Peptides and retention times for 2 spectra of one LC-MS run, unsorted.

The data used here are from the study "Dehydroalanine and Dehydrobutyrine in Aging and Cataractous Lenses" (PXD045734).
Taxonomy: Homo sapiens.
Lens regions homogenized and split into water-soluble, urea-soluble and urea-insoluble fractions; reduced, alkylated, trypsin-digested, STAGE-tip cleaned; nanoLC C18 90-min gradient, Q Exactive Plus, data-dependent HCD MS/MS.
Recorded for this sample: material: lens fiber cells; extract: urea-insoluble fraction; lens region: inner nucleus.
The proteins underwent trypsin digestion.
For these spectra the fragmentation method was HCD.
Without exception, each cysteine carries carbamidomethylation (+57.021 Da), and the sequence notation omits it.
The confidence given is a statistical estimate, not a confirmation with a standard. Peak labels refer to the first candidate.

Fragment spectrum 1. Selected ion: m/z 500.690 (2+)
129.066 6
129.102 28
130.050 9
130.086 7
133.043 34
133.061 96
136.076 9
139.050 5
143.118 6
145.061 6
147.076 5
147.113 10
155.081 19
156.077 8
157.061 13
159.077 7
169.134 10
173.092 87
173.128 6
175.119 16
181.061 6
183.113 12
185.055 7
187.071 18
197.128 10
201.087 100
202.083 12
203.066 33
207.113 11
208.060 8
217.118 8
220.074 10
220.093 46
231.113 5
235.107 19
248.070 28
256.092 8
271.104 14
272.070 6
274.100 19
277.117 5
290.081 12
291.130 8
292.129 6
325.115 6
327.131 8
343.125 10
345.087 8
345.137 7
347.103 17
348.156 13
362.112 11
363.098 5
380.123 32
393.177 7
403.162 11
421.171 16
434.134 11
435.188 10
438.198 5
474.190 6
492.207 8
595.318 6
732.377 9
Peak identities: y1 +N (133.06), y2 +S (220.09), y3 +C (380.12), b2 +AE (201.09), b3 +F (348.16), b4 +S (435.19), b5 +G (492.21), y2-H2O (202.08), y2-NH3 (203.07), y3-H2O (362.11), y3-NH3 (363.10), a2 (173.09), internal SG (145.06), internal GE-CO (159.08), internal GE (187.07), internal FS-CO (207.11), internal CS-CO (220.07), internal FS (235.11), internal CS (248.07), internal EC-H2O (272.07), internal EF (277.12), internal EC (290.08), internal FSG (292.13), internal GEC (347.10), internal EFSG (421.17), internal SGEC (434.13), Imm-C(cam) (133.04)
Possible peptides:
1) AEFSGECSN, very strong
tR = 24.1 min

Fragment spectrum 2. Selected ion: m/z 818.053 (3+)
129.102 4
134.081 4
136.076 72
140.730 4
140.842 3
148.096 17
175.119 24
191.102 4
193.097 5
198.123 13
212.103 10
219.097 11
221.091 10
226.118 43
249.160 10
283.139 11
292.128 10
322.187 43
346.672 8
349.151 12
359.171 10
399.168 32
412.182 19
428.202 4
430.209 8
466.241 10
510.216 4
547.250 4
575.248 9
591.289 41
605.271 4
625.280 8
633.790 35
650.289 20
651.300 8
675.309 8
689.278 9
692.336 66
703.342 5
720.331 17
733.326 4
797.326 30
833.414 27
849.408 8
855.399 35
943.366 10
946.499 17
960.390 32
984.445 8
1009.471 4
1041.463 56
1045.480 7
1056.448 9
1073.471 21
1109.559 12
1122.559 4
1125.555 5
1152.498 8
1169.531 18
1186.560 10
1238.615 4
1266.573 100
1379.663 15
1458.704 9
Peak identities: y1 +R (175.12), y3 +YQ (466.24), y5 +PE (692.34), y5++ (346.67), y6 +Y (855.40), y6++ (428.20), y7 +E (984.45), y8 +G (1041.46), y9 +Q (1169.53), y10 +P (1266.57), y10++ (633.79), y11 +L (1379.66), b2 +PN (212.10), b3 +F (359.17), b4 +A (430.21), b6 +GY (650.29), b7 +M(+15.99) (797.33), b8 +Y (960.39), b9 +I (1073.47), b10 +L (1186.56), y5-NH3 (675.31), y9-NH3 (1152.50), y10-NH3++ (625.28), b7-CH4SO (733.33), b8-NH3 (943.37), b9-CH4SO (1009.47), b9-NH3 (1056.45), b10-CH4SO (1122.56), a9 (1045.48), internal GY-CO (193.10), internal PQ-CO (198.12), internal GY (221.09), internal PQ (226.12), internal PQG (283.14), internal YQ (292.13), internal PQGE (412.18), internal PQGEY (575.25), Imm-Y (136.08)
Possible peptides:
1) PNFAGYM(+15.99)YILPQGEYPEYQR, very strong
tR = 51.8 min